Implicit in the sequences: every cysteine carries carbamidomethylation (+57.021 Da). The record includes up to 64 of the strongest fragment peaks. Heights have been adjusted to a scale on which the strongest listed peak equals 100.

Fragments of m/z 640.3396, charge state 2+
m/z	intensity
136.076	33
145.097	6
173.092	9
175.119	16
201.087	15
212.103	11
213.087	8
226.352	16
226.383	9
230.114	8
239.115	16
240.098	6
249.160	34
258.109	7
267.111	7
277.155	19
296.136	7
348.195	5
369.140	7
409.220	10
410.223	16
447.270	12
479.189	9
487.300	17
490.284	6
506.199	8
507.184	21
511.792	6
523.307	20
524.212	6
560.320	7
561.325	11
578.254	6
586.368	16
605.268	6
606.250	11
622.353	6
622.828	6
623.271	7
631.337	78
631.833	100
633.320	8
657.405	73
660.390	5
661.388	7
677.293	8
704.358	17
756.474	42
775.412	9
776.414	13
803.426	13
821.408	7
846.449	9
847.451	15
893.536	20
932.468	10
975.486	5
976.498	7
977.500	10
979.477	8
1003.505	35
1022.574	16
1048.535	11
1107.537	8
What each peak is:
precursor-17^2 631.833
precursor-18^2 631.337
y6 657.405
y7 756.474
b4-17 507.184
y8 893.536
y4 487.300
y5 586.368
y9 1022.574
EH-28 internal 239.115
y1 175.119
y8^2 447.270
b5-17 606.250
a2 230.114
b4-18 506.199
b6-17 677.293
EH internal 267.111
b3-18 369.140
b2 258.109
b4 524.212
b2-18 240.098
y9^2 511.792
b5-18 605.268
Interpretation: QEEHVAVAQLR (confidence 99%)
Mods: none | Molecular formula: C54H90N18O18 | Organism: Homo sapiens | Precursor neutral mass: 1278.665 Da | Cleavage: one end was not made by the enzyme

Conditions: This one is from Homo sapiens. Sample conditions: strain: MCF7; material: cells; extract: pan-14-3-3 immunoprecipitation. Digest: trypsin. Precursors were fragmented using HCD; instrument: Orbitrap Exploris 480.